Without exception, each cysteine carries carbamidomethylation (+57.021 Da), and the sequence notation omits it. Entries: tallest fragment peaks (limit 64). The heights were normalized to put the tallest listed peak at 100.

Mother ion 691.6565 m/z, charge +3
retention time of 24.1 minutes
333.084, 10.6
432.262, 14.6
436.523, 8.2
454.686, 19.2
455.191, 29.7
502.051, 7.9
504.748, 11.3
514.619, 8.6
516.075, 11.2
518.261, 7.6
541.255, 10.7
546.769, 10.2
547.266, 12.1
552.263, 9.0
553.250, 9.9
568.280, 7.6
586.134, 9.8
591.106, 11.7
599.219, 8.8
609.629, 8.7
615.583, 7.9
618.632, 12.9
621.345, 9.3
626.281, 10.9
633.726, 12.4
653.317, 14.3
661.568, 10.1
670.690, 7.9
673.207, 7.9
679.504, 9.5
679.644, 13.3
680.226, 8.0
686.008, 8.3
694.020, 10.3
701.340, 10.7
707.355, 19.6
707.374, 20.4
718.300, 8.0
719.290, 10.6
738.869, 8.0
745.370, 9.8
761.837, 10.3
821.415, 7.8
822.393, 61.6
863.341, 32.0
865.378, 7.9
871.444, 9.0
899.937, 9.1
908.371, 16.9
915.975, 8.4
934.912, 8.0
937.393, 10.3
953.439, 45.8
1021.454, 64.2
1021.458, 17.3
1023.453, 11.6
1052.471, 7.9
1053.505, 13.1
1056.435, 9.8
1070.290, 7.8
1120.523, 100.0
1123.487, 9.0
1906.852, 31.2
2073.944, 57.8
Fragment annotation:
  432.262 y4
  707.374 y7 +SST
  822.393 y8 +N(+0.98)
  953.439 y9 +M
  821.415 y15++
  653.317 y18+++ +GCV
  333.084 b3 +DGC
  908.371 b8
  454.686 b8++
  1021.454 b9 +L
  1120.523 b10 +V
  626.281 b11++ +M
  718.300 b13-H2O++
  761.837 b14-H2O++
Candidate peptides:
1. DGCVHTHTLVMN(+0.98)SSTGTVR - 0.90
Error: +3.0 ppm
Backbone bonds with an ion: 9 of 18
Protein match: Fructose-1,6-bisphosphatase (glpX, A0A0H3C840)
Taxon: Caulobacter vibrioides
Measured neutral mass: 2071.948 Da
Order not shown by the fragments: G2-C3, H5-T8, S13-T15, G16-R19

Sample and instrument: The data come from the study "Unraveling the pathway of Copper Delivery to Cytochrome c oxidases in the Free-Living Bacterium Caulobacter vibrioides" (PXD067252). The biological material was derived from Caulobacter vibrioides NA1000. Sample details: strain: NA1000; material: whole cells. Protein cleavage by trypsin. Run on timsTOF Pro.